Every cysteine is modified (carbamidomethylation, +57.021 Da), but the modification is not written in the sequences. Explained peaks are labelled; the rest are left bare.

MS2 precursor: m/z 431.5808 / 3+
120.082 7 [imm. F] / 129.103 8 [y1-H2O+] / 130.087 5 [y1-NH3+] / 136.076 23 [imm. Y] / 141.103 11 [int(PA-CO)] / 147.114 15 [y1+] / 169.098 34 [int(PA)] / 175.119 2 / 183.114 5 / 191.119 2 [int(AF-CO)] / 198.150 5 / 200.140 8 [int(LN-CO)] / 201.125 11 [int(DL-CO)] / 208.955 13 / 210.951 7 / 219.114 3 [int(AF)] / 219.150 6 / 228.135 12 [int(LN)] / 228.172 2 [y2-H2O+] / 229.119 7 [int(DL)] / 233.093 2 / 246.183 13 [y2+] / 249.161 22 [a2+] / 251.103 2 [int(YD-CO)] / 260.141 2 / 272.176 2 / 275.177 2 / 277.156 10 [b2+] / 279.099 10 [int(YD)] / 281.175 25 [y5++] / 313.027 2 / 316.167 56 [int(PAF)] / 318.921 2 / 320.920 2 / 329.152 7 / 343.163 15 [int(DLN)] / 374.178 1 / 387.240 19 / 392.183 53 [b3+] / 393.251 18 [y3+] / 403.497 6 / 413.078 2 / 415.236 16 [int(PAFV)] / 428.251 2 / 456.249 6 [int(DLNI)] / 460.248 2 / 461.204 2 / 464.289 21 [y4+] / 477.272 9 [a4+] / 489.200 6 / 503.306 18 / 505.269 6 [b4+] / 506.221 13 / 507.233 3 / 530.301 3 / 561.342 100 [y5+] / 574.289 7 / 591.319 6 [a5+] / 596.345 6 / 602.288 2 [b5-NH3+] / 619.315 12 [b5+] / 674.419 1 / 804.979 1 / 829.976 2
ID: IYDLNIPAFVK, 0.99
PTMs: none | Monoisotopic mass: 1291.7176 Da | Intensity explained: 78% | Bonds covered: 9 of 10 | Protein: Cytoplasmic protein NCK2 (NCK2, O43639) | Position in protein: 109-119 | Protein's organism: Homo sapiens | Residues whose order the peaks leave open: I1-Y2

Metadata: The analysed material came from Homo sapiens. The protease used was trypsin. Fragment ions were generated by HCD.